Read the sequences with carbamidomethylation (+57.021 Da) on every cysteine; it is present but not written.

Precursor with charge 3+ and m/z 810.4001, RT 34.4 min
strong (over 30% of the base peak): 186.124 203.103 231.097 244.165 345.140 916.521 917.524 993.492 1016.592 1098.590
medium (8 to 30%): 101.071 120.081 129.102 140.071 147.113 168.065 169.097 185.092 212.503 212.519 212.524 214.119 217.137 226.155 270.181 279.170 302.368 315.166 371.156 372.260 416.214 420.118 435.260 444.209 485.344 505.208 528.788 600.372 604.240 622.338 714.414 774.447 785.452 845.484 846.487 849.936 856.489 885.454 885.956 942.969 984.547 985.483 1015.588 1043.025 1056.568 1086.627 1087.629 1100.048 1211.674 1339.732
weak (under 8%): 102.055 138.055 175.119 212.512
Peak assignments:
ion	m/z
b(2)	231.097
a(2)	203.103
b(3)	345.140
y(2)	244.165
int(NV-CO)	186.124
y(18) 2+	993.492
y(10)	1098.590
a(4)	416.214
b(4)	444.209
y(8)	856.489
y(1)-H2O	129.102
y(7)	785.452
int(NV)	214.119
y(4)	485.344
y(11)	1211.674
y(3)	372.260
y(20) 2+	1100.048
y(17) 2+	942.969
y(6)	714.414
y(9)	984.547
y(1)	147.113
y(16) 2+ isotope	885.956
y(2)-H2O	226.155
y(12)	1339.732
y(15) 2+	849.936
y(16) 2+	885.454
int(NVT)	315.166
imm Q	101.071
y(19) 2+	1043.025
y(5)	600.372
imm E	102.055
Peptide: TENVTDATEEQINQAANDLKPK
Conf.: very high, 99%
Molecular formula: C100H165N29O41 | Mass error: +2.8 ppm | Cleavages seen: 18 of 21 | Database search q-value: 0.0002 | Protein: Cytochrome bd-I ubiquinol oxidase subunit CydA (JBJ86_12405, A0AAN5PJI9) | Location: 364-385 | Precursor neutral mass: 2428.178 Da | Termini: one end was not made by the enzyme | Order taken from the database: T1-E2, T8-E10

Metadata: The sample material stems from Legionella pneumophila. The proteins were cleaved with trypsin. The peptide ions were fragmented by HCD; the mass spectrometer was Q Exactive.